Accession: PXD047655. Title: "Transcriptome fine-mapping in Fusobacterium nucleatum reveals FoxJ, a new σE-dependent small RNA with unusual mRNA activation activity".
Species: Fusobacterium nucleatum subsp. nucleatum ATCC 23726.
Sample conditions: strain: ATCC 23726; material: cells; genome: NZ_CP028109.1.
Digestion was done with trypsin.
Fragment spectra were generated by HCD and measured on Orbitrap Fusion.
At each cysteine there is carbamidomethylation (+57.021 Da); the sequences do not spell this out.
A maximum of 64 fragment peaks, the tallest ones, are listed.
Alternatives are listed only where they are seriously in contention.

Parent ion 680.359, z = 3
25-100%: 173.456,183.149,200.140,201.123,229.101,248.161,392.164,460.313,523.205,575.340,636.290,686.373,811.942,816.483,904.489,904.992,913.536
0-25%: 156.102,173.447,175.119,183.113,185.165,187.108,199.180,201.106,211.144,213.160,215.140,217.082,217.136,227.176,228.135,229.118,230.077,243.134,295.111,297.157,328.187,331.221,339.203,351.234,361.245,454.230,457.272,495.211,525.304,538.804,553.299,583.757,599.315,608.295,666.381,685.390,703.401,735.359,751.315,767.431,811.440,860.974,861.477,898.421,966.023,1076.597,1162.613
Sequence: DIPMYMIVYPLQN(deam)VITK, probability 99%
Modifications: deamidation on N13
Formula: C95H151N19O26S2
Calculated monoisotopic mass: 2038.0519 Da
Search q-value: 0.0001
Protein: ABC transporter, substrate-binding protein, family 5 (oppA3, D5RBV3)
Protein positions: 472-488
Protein's organism: Fusobacterium nucleatum
Order not fixed by the main ion series: D1-I2, P3-M6, I7-V8, T16-K17
Fragment ions:
* 248.161 = y2
* 361.245 = y3
* 460.313 = y4
* 575.340 = y5
* 703.401 = y6
* 816.483 = y7
* 913.536 = y8
* 457.272 = y8 2+
* 1076.597 = y9
* 538.804 = y9 2+
* 229.118 = b2
* 751.315 = b6
* 685.390 = y6-H2O
* 686.373 = y6-NH3
* 201.123 = a2
* 328.187 = internal-N(deam)VI
* 339.203 = internal-PLQ
* 392.164 = internal-PMY
* 454.230 = internal-PLQN(deam)
* 523.205 = internal-PMYM
* 553.299 = internal-PLQN(deam)V
* 636.290 = internal-PMYMI
* 666.381 = internal-PLQN(deam)VI
* 735.359 = internal-PMYMIV